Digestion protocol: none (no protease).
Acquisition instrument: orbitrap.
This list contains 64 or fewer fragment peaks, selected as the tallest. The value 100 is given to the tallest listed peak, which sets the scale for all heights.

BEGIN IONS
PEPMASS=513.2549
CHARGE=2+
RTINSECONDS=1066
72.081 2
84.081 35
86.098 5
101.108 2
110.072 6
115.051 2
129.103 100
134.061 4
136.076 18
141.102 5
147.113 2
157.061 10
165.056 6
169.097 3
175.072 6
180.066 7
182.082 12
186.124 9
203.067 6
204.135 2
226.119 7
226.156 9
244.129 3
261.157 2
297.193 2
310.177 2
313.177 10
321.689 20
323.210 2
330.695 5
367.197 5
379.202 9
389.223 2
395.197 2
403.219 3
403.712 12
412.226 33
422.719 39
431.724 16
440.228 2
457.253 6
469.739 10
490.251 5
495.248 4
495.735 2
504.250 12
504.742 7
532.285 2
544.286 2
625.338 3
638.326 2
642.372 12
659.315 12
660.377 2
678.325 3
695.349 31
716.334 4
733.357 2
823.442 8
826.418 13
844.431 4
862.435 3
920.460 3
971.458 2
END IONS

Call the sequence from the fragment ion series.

Neutral mass 1024.495 Da (precursor m/z 513.2549, 2+).

The y series goes from the C-terminus, and its starting value is water plus a proton (19.018):
y1 182.082: +163.064 = Y
y2 310.177: +128.095 = K
y3 367.197: +57.020 = G
y5 638.326: +271.129 = tentatively D + R, order unknown
y6 695.349: +57.023 = G
y7 823.442: +128.093 = K
Beyond the last y ion, up to the whole peptide (MH+): 202.06 = tentatively A + M, or C + V, or D + S, order unknown

The b series is read from the N-terminus and starts from a proton (1.007):
b2 203.067: +202.060 = tentatively A + M, or C + V, or D + S, order unknown
b ion 544.286: +341.219 = residues not identified by this step
b ion 659.315: +115.029 = D
b ion 716.334: +57.019 = G
b ion 844.431: +128.097 = K
End of the b ladder to MH+ - H2O: 163.06 = Y

Given the precursor mass, the b ion at 544.286 and the y ion at 638.326 break bonds that are 156.10 apart: R

These steps get as far as {202.060}KGRDGKY, leaving the gaps open.

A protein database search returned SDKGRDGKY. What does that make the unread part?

Gap 202.060 -> SD (202.059)
Calculated mass 1024.494 Da; observed 1024.495 Da.

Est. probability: 99%
Peak annotations: 84.081 imm K-NH3 | 101.108 imm K | 136.076 imm Y | 175.072 a2 | 182.082 y1 | 186.124 int(KG) | 203.067 b2 | 244.129 int(DK) | 310.177 y2 | 367.197 y3 | 403.219 y7-H2O^2 | 403.712 y7-NH3^2 | 412.226 y7^2 | 422.719 b8^2 | 457.253 int(DKGR) | 469.739 y8^2 | 504.250 parent-H2O^2 | 504.742 parent-NH3^2 | 544.286 b5 | 638.326 y5 | 659.315 b6 | 678.325 y6-NH3 | 695.349 y6 | 716.334 b7 | 823.442 y7 | 826.418 b8-H2O | 844.431 b8 | 920.460 y8-H2O